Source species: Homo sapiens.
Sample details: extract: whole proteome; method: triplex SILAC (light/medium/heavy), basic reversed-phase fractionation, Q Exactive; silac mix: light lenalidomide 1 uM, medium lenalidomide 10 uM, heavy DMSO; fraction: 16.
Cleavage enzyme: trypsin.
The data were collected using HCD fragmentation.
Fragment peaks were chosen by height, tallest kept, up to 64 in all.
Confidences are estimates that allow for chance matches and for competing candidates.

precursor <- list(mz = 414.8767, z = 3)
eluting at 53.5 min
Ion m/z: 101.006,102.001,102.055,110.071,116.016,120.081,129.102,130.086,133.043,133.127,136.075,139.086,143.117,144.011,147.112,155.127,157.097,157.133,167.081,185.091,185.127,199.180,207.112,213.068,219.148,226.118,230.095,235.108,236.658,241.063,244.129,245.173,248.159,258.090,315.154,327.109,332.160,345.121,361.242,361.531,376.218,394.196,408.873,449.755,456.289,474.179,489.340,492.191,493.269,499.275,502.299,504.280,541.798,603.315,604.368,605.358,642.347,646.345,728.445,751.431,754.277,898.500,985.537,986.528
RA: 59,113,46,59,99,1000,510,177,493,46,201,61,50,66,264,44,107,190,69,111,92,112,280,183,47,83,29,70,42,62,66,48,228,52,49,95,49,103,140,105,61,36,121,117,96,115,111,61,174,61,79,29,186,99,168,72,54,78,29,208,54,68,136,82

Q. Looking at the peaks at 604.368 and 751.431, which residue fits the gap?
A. A difference of 147.063 is observed; it matches phenylalanine (F), residue mass 147.068.

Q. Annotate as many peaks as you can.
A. 147.11 [y1 +K], 248.16 [y2 +T], 361.24 [y3 +L], 489.34 [y4 +K], 245.17 [y4++], 604.37 [y5 +D], 751.43 [y6 +F], 376.22 [y6++], 898.50 [y7 +F], 449.76 [y7++], 985.54 [y8 +S], 493.27 [y8++], 541.80 [y9++ +P], 361.53 [y9+++], 258.09 [b2 +C[Carbamidomethyl]P], 345.12 [b3 +S], 492.19 [b4 +F], 754.28 [b6 +FD], 129.10 [y1-H2O], 130.09 [y1-NH3], 236.66 [y4-NH3++], 327.11 [b3-H2O], 474.18 [b4-H2O], 133.04 [a1], 230.10 [a2], 408.87 [p-H2O+++], 157.10 [int PS-CO], 167.08 [int PS-H2O], 185.09 [int PS], 207.11 [int SF-CO], 235.11 [int SF], 244.13 [int DK], 332.16 [int PSF], 504.28 [int FDKL], 120.08 [imm F]

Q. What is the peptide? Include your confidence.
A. C[Carbamidomethyl]PSFFDKLTK, 99%